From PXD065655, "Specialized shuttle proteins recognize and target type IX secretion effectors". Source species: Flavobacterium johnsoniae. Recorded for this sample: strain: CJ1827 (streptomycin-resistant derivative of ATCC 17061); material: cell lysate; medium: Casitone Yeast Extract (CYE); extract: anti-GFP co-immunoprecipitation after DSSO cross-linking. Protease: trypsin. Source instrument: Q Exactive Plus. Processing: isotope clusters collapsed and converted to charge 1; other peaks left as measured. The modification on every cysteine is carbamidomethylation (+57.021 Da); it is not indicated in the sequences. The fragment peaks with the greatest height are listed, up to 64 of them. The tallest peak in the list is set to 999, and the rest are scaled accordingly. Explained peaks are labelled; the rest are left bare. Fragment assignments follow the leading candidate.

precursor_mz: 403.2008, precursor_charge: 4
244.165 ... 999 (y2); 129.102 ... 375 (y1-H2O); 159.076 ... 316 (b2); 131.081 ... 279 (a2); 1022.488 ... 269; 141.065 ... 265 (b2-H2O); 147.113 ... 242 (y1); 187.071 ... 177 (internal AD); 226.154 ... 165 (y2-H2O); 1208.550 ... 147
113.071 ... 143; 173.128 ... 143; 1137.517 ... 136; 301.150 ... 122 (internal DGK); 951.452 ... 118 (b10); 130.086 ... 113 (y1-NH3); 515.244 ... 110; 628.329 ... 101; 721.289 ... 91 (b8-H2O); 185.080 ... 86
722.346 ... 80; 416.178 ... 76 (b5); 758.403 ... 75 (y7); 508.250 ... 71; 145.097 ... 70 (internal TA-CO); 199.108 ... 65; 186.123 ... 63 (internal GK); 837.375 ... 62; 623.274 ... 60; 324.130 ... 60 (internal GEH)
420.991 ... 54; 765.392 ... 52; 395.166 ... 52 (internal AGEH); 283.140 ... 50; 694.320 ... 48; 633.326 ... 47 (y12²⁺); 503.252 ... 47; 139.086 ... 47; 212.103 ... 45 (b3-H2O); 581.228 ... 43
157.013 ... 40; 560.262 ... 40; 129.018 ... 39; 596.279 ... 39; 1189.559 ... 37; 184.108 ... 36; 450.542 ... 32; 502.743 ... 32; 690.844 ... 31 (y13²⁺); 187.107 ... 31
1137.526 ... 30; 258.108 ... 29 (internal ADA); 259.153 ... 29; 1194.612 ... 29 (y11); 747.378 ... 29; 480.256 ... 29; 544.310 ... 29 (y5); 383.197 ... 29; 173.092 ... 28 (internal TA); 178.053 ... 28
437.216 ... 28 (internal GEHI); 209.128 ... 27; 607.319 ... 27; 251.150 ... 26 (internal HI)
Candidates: {"GTADAGEHIVDGKDPK": "99%"}
Share of listed intensity explained: 63%
Cleavages seen: 9 of 15